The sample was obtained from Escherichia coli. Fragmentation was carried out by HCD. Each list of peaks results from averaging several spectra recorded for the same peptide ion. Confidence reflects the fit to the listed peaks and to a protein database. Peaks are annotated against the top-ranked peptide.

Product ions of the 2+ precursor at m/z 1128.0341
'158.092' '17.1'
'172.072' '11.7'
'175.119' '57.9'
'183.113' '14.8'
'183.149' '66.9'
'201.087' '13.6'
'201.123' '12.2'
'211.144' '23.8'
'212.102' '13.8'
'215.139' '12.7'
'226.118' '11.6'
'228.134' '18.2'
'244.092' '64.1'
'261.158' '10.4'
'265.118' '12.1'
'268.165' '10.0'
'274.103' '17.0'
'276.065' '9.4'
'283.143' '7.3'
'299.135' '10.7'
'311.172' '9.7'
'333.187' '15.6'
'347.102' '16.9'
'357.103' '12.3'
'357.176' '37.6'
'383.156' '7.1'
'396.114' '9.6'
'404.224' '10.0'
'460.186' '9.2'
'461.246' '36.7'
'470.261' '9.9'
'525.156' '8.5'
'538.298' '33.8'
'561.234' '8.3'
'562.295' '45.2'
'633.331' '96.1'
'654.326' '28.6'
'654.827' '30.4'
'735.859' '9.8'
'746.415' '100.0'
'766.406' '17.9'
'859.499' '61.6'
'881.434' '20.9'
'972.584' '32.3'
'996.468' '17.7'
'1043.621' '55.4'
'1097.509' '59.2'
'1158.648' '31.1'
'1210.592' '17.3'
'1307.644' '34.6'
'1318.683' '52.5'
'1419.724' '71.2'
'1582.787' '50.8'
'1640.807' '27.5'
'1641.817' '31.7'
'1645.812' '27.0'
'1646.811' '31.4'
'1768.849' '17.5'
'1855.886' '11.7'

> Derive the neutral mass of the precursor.
Mass (neutral) 2254.054 Da, computed as (m/z − 1.00728) × 2.

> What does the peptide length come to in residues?
It has 22 residues.

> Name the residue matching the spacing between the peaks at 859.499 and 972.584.
The spacing of 113.085 matches leucine or isoleucine (L/I), whose residue mass is 113.084.

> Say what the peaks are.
[(175.119, "y1+ +R"), (333.187, "y3+ +SA"), (404.224, "y4+ +A"), (461.246, "y5+ +G"), (562.295, "y6+ +T"), (633.331, "y7+ +A"), (746.415, "y8+ +I"), (859.499, "y9+ +I"), (972.584, "y10+ +L"), (1043.621, "y11+ +A"), (1158.648, "y12+ +D"), (1318.683, "y13+ +C[Carbamidomethyl]"), (1419.724, "y14+ +T"), (1582.787, "y15+ +Y"), (1768.849, "y17+ +GE"), (1855.886, "y18+ +S"), (228.134, "b2+ +LN"), (158.092, "y1-NH3+"), (383.156, "b4-NH3+"), (172.072, "NG internal"), (265.118, "YT internal"), (274.103, "SGE internal"), (276.065, "C[Carbamidomethyl]D internal"), (347.102, "C[Carbamidomethyl]DA internal"), (460.186, "C[Carbamidomethyl]DAL internal")]

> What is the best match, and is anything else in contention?
LNGDSGEYTC[Carbamidomethyl]DALIIATGASAR (prob. 99%)

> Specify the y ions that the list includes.
y1, y3, y4, y5, y6, y7, y8, y9, y10, y11, y12, y13, y14, y15, y17 and y18.